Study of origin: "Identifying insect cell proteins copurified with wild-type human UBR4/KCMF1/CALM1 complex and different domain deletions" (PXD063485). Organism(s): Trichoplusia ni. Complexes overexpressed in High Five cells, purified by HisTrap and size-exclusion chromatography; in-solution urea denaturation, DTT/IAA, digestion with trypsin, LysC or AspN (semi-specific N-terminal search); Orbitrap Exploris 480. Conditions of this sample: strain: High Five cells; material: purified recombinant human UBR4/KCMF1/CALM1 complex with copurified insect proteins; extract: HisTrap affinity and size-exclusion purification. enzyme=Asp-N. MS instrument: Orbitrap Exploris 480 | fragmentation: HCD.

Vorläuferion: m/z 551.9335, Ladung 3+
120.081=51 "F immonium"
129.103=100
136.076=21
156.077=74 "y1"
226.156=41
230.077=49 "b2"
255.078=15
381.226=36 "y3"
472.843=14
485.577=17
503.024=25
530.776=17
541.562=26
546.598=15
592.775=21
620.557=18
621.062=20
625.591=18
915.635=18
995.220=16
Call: DNLKPEGDFEQPKH, weak, 60%
Precursor neutral mass: 1652.779 Da